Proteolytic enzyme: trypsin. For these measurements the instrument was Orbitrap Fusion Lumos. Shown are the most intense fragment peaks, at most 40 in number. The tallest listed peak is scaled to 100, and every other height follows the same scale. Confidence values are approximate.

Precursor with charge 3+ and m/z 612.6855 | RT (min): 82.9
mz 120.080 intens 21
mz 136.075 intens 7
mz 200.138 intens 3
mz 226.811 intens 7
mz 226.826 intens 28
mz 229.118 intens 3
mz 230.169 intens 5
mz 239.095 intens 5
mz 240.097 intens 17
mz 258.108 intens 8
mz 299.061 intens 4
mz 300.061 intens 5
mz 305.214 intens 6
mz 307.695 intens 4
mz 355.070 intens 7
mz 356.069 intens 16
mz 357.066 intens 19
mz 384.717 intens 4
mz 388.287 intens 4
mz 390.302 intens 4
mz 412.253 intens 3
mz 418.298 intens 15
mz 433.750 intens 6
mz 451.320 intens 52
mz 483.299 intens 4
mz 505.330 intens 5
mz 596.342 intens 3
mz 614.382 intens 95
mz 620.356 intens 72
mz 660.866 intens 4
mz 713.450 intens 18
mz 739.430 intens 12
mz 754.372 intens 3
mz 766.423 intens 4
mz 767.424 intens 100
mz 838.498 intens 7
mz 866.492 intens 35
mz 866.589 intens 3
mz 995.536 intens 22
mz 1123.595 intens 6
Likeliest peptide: [TMTpro]-LSDFVEQVYK[TMTpro], probability 99%
Chemical formula: C73[13C]14H136N14[15N]4O24 | Precursor error: +1.1 ppm | Matched intensity: 79% | Cleavages seen: 9 of 9
Annotation: imm(F) (120.080), imm(Y) (136.075), int VE (229.118), int EQ-H2O (240.097), int EQ (258.108), whole tag (305.214), y2^2 (307.695), a1 (390.302), b1 (418.298), y1 (451.320), b2 (505.330), y2 (614.382), b3 (620.356), y3 (713.450), a4 (739.430), b4 (767.424), a5 (838.498), b5 (866.492), b6 (995.536), b7 (1123.595)